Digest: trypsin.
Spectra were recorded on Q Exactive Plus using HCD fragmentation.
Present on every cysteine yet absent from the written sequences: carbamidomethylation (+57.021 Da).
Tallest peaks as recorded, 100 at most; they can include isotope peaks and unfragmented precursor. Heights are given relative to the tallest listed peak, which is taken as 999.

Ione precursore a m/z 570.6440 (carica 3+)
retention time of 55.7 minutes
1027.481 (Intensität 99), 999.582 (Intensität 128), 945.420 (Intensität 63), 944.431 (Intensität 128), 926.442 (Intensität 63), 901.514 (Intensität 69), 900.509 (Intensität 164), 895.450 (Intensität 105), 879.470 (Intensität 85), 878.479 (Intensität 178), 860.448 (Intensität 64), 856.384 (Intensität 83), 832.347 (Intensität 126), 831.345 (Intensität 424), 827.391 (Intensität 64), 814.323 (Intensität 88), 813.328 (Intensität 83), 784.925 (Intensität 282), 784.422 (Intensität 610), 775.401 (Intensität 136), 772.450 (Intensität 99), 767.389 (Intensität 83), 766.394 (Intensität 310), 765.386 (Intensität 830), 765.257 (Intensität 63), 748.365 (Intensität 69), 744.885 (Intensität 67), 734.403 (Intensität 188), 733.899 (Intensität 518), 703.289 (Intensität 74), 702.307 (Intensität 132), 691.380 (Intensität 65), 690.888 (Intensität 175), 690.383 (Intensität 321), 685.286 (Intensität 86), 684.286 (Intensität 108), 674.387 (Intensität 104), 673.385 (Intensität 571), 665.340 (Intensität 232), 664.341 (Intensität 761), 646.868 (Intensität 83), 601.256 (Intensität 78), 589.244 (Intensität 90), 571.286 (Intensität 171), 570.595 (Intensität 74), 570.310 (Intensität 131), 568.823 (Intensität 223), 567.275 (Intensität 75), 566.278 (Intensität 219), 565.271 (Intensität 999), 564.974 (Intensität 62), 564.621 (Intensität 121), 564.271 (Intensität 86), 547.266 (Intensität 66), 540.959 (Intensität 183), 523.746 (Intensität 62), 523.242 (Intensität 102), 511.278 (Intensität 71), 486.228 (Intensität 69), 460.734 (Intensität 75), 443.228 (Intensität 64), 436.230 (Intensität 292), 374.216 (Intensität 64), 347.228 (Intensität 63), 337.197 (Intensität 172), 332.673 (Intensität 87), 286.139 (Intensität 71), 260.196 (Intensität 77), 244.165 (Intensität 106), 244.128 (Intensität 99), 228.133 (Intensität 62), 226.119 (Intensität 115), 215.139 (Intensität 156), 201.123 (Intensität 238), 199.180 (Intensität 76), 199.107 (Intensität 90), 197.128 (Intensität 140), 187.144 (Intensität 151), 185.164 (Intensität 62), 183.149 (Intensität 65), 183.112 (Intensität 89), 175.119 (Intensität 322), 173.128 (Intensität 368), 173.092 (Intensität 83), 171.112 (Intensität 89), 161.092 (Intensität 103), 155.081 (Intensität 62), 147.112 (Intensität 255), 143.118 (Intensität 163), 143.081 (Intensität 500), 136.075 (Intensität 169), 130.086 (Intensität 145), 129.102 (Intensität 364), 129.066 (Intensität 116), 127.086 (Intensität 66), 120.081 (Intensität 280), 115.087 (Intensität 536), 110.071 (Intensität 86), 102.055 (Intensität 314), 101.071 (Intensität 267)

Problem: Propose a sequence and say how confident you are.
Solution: AATSSGVHVQVPAASSLK
ID confidence: 99%

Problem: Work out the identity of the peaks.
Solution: [(147.112, "y(1)+"), (260.196, "y(2)+"), (347.228, "y(3)+"), (673.385, "y(7)+"), (337.197, "y(7)++"), (772.450, "y(8)+"), (900.509, "y(9)+"), (999.582, "y(10)+"), (568.823, "y(11)++"), (646.868, "y(13)++"), (690.383, "y(14)++"), (733.899, "y(15)++"), (784.422, "y(16)++"), (143.081, "b(2)+"), (244.128, "b(3)+"), (129.102, "y(1)-H2O+"), (130.086, "y(1)-NH3+"), (226.119, "b(3)-H2O+"), (460.734, "b(10)-H2O++"), (115.087, "a(2)+"), (101.071, "immonium Q"), (110.071, "immonium H"), (674.387, "y(7)+ M+1"), (690.888, "y(14)++ M+1"), (734.403, "y(15)++ M+1"), (784.925, "y(16)++ M+1"), (901.514, "y(9)+ M+1")]
Likely interfering peptide: GANKDDTELTVENFR [z=3] - b(2)+ 129.066, y(1)+ 175.119, y(3)+ 436.230, b(5)+ 486.228, y(4)+ 565.271, b(6)+ 601.256, y(5)+ 664.341, b(7)+ 702.307, y(6)+ 765.386, b(8)+ 831.345, b(9)+ 944.431